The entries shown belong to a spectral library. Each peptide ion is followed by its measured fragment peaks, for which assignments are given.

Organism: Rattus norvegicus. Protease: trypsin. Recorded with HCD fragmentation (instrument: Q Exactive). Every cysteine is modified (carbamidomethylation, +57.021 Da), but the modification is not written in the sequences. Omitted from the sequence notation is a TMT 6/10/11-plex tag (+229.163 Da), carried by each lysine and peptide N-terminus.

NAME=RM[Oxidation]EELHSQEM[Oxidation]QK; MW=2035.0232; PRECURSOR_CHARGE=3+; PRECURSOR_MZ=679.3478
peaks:
• m/z=995.500 | height=77 | label=y6+
• m/z=977.541 | height=81 | label=b6-CH4SO+
• m/z=949.542 | height=49
• m/z=931.504 | height=280 | label=y6-CH4SO+
• m/z=908.464 | height=81 | label=y5+
• m/z=904.475 | height=62 | label=b5+
• m/z=900.452 | height=55
• m/z=877.464 | height=158
• m/z=876.961 | height=91
• m/z=876.463 | height=57
• m/z=875.955 | height=47
• m/z=868.451 | height=56
• m/z=844.473 | height=148 | label=y5-CH4SO+
• m/z=840.478 | height=152 | label=b5-CH4SO+
• m/z=827.447 | height=54
• m/z=823.450 | height=81
• m/z=791.393 | height=66 | label=b4+
• m/z=780.414 | height=73 | label=y4+
• m/z=727.393 | height=184 | label=b4-CH4SO+
• m/z=716.413 | height=289 | label=y4-CH4SO+
• m/z=710.367 | height=58
• m/z=702.856 | height=60
• m/z=699.401 | height=62
• m/z=698.405 | height=52
• m/z=693.337 | height=53 | label=b9++
• m/z=661.338 | height=223
• m/z=658.015 | height=647 | label=parent-CH4SO+++
• m/z=652.011 | height=194
• m/z=651.370 | height=68 | label=y3+
• m/z=647.338 | height=148
• m/z=646.335 | height=54
• m/z=636.683 | height=999
• m/z=631.009 | height=322
• m/z=630.679 | height=217
• m/z=629.339 | height=94
• m/z=628.816 | height=65 | label=b8++
• m/z=625.004 | height=131
• m/z=608.004 | height=162
• m/z=602.329 | height=53
• m/z=596.817 | height=183
• m/z=587.811 | height=90
• m/z=587.371 | height=371 | label=y3-CH4SO+
• m/z=584.324 | height=48
• m/z=582.819 | height=95
• m/z=564.787 | height=82 | label=b7++
• m/z=541.301 | height=58
• m/z=534.786 | height=91
• m/z=532.788 | height=165
• m/z=523.783 | height=113
• m/z=521.271 | height=154 | label=b6++
• m/z=507.274 | height=160
• m/z=504.335 | height=251 | label=y2+
• m/z=489.272 | height=323
• m/z=487.308 | height=78 | label=y2-NH3+
• m/z=475.274 | height=374
• m/z=452.741 | height=61 | label=b5++
• m/z=420.742 | height=67
• m/z=396.199 | height=108 | label=b4++
• m/z=376.276 | height=249 | label=y1+
• m/z=364.200 | height=113
• m/z=350.203 | height=46
• m/z=230.170 | height=243 | label=intact tag
• m/z=216.098 | height=64
• m/z=110.072 | height=455 | label=immonium H
END
Estimated confidence: 99%

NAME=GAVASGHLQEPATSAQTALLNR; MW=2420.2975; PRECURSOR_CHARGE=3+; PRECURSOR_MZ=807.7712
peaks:
• m/z=1499.777 | height=67 | label=y14+
• m/z=1371.714 | height=115 | label=y13+
• m/z=1270.603 | height=260
• m/z=1242.681 | height=647 | label=y12+
• m/z=1213.580 | height=75
• m/z=1145.623 | height=89 | label=y11+
• m/z=1142.543 | height=168
• m/z=1074.590 | height=105 | label=y10+
• m/z=1038.575 | height=209
• m/z=1027.519 | height=213
• m/z=973.543 | height=147 | label=y9+
• m/z=970.495 | height=80
• m/z=967.534 | height=108
• m/z=913.474 | height=109
• m/z=896.503 | height=181
• m/z=886.509 | height=75 | label=y8+
• m/z=826.458 | height=128
• m/z=825.465 | height=340
• m/z=809.443 | height=199 | label=b7+
• m/z=781.452 | height=121 | label=a7+
• m/z=739.412 | height=206
• m/z=692.349 | height=71
• m/z=687.414 | height=88 | label=y6+
• m/z=678.351 | height=71
• m/z=672.386 | height=999 | label=b6+
• m/z=662.402 | height=494
• m/z=654.376 | height=125 | label=b6-H2O+
• m/z=644.391 | height=85 | label=a6+
• m/z=635.804 | height=330
• m/z=626.801 | height=72
• m/z=615.365 | height=217 | label=b5+
• m/z=607.294 | height=242
• m/z=593.297 | height=68
• m/z=579.380 | height=474
• m/z=575.370 | height=261
• m/z=571.776 | height=254
• m/z=548.771 | height=114
• m/z=528.333 | height=149 | label=b4+
• m/z=525.799 | height=176 | label=b9++
• m/z=514.261 | height=97
• m/z=504.333 | height=327
• m/z=487.307 | height=83
• m/z=480.312 | height=369
• m/z=476.745 | height=116
• m/z=470.282 | height=105
• m/z=461.769 | height=135 | label=b8++
• m/z=457.297 | height=151 | label=b3+
• m/z=448.235 | height=89
• m/z=439.230 | height=68
• m/z=405.226 | height=655 | label=b7++
• m/z=404.722 | height=79
• m/z=391.229 | height=545
• m/z=376.275 | height=392
• m/z=370.209 | height=87
• m/z=367.228 | height=268
• m/z=358.228 | height=95 | label=b2+
• m/z=242.150 | height=70 | label=int. AVA
• m/z=230.170 | height=408 | label=intact tag
• m/z=178.233 | height=369
• m/z=178.223 | height=211
• m/z=175.119 | height=86 | label=y1+
• m/z=141.065 | height=79
• m/z=136.076 | height=110
• m/z=110.071 | height=672 | label=immonium H
END
Estimated confidence: 99%

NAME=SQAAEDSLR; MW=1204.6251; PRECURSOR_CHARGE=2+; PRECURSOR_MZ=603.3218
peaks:
• m/z=1051.513 | height=843
• m/z=1050.517 | height=538
• m/z=1049.512 | height=75
• m/z=1048.500 | height=30
• m/z=1033.488 | height=149
• m/z=1032.504 | height=34
• m/z=1003.521 | height=32
• m/z=976.468 | height=128
• m/z=918.435 | height=273 | label=b7+
• m/z=900.428 | height=123 | label=b7-H2O+
• m/z=890.439 | height=68 | label=a7+
• m/z=889.436 | height=38 | label=y8+
• m/z=831.404 | height=686 | label=b6+
• m/z=788.396 | height=37
• m/z=761.377 | height=162 | label=y7+
• m/z=733.400 | height=25
• m/z=716.378 | height=191 | label=b5+
• m/z=690.342 | height=25 | label=y6+
• m/z=688.379 | height=41 | label=a5+
• m/z=619.305 | height=31 | label=y5+
• m/z=594.313 | height=94 | label=parent-H2O++
• m/z=587.336 | height=335 | label=b4+
• m/z=559.339 | height=35 | label=a4+
• m/z=558.795 | height=90
• m/z=545.806 | height=89
• m/z=538.781 | height=27
• m/z=516.298 | height=305 | label=b3+
• m/z=490.263 | height=180 | label=y4+
• m/z=488.297 | height=94
• m/z=473.236 | height=25 | label=y4-NH3+
• m/z=445.260 | height=202 | label=b2+
• m/z=418.204 | height=33
• m/z=417.266 | height=40 | label=a2+
• m/z=401.114 | height=31
• m/z=400.886 | height=29
• m/z=400.863 | height=112
• m/z=400.832 | height=88
• m/z=376.276 | height=67
• m/z=375.235 | height=999 | label=y3+
• m/z=358.209 | height=38 | label=y3-NH3+
• m/z=340.198 | height=33
• m/z=317.202 | height=206 | label=b1+
• m/z=298.140 | height=32
• m/z=294.170 | height=28
• m/z=289.207 | height=92 | label=a1+
• m/z=289.162 | height=28
• m/z=288.203 | height=80 | label=y2+
• m/z=271.176 | height=93 | label=y2-NH3+
• m/z=230.170 | height=544 | label=intact tag
• m/z=201.123 | height=84 | label=int. SL
• m/z=201.087 | height=65 | label=int. AE
• m/z=186.153 | height=114
• m/z=175.119 | height=901 | label=y1+
• m/z=173.150 | height=76
• m/z=173.128 | height=143 | label=int. SL-CO
• m/z=158.092 | height=255 | label=y1-NH3+
• m/z=157.109 | height=28 | label=y1-H2O+
• m/z=156.113 | height=28
• m/z=116.831 | height=25
• m/z=116.071 | height=96
• m/z=115.087 | height=71
• m/z=112.087 | height=71 | label=immonium R-NH3
• m/z=110.071 | height=129
• m/z=102.055 | height=43 | label=immonium E
END
Estimated confidence: 99%

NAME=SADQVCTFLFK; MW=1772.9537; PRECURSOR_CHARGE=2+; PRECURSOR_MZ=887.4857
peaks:
• m/z=1618.842 | height=153
• m/z=1616.835 | height=192
• m/z=1615.835 | height=105
• m/z=1601.820 | height=37
• m/z=1599.809 | height=28
• m/z=1598.825 | height=36
• m/z=1544.797 | height=65
• m/z=1457.764 | height=46 | label=y10+
• m/z=1416.697 | height=25
• m/z=1398.692 | height=73 | label=b10+
• m/z=1386.734 | height=68 | label=y9+
• m/z=1271.703 | height=160 | label=y8+
• m/z=1254.670 | height=64 | label=y8-NH3+
• m/z=1251.624 | height=187 | label=b9+
• m/z=1223.627 | height=42 | label=a9+
• m/z=1143.643 | height=122 | label=y7+
• m/z=1138.540 | height=239 | label=b8+
• m/z=1120.530 | height=69 | label=b8-H2O+
• m/z=1110.547 | height=101 | label=a8+
• m/z=1044.575 | height=292 | label=y6+
• m/z=1022.447 | height=32
• m/z=991.471 | height=192 | label=b7+
• m/z=973.460 | height=84 | label=b7-H2O+
• m/z=963.474 | height=49 | label=a7+
• m/z=947.446 | height=40
• m/z=900.462 | height=23
• m/z=890.422 | height=176 | label=b6+
• m/z=884.544 | height=134 | label=y5+
• m/z=878.973 | height=99 | label=parent-NH3++
• m/z=878.477 | height=78 | label=parent-H2O++
• m/z=862.428 | height=61 | label=a6+
• m/z=799.416 | height=45
• m/z=783.497 | height=169 | label=y4+
• m/z=747.440 | height=25
• m/z=730.393 | height=267 | label=b5+
• m/z=702.398 | height=132 | label=a5+
• m/z=636.428 | height=261 | label=y3+
• m/z=631.325 | height=510 | label=b4+
• m/z=603.330 | height=89 | label=a4+
• m/z=523.344 | height=445 | label=y2+
• m/z=520.294 | height=50
• m/z=505.320 | height=24
• m/z=503.266 | height=999 | label=b3+
• m/z=502.263 | height=26
• m/z=431.281 | height=57
• m/z=409.154 | height=39 | label=int. CTF
• m/z=406.250 | height=26
• m/z=405.267 | height=45
• m/z=391.144 | height=25 | label=int. CTF-H2O
• m/z=388.239 | height=139 | label=b2+
• m/z=376.276 | height=523 | label=y1+
• m/z=360.245 | height=102 | label=a2+
• m/z=317.202 | height=226 | label=b1+
• m/z=315.130 | height=23 | label=int. ADQ
• m/z=313.243 | height=24
• m/z=289.207 | height=114 | label=a1+
• m/z=230.170 | height=939 | label=intact tag
• m/z=188.160 | height=74
• m/z=186.153 | height=48
• m/z=176.160 | height=81
• m/z=175.156 | height=34
• m/z=173.150 | height=75
• m/z=133.043 | height=25 | label=immonium C(cam)
• m/z=120.081 | height=100 | label=immonium F
END
Estimated confidence: 99%